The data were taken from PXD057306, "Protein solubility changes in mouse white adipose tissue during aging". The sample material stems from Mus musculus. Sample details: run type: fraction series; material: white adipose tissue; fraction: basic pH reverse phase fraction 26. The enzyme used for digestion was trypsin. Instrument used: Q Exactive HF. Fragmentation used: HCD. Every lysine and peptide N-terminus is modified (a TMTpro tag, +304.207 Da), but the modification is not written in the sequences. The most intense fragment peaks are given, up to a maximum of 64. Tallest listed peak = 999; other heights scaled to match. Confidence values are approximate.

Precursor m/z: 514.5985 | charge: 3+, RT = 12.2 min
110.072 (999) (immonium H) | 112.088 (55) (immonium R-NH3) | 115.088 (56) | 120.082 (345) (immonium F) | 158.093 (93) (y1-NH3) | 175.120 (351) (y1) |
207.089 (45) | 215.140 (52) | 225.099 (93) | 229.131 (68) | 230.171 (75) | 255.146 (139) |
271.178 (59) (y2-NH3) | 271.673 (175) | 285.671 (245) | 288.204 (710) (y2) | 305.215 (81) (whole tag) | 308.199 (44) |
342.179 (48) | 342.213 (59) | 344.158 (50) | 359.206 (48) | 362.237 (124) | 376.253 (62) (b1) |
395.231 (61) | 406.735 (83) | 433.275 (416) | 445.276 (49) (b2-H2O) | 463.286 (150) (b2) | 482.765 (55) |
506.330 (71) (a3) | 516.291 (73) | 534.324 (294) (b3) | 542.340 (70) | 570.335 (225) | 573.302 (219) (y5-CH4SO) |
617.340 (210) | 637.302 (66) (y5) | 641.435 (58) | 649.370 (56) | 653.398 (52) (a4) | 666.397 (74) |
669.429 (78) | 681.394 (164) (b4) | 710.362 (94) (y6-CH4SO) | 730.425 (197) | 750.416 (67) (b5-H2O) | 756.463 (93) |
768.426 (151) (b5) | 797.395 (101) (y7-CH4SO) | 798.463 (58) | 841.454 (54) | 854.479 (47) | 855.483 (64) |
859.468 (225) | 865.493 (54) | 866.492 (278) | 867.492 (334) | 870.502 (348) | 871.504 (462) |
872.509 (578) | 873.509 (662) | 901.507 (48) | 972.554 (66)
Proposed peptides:
1. ASAFSHSM(+15.99)DLR [very strong]
Mods: oxidation on M8 | Calculated monoisotopic mass: 1540.7629 Da | Mass error: +7.0 ppm | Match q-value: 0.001 | Precursor neutral mass: 1540.774 Da | Order not fixed by the main ion series: S7-D9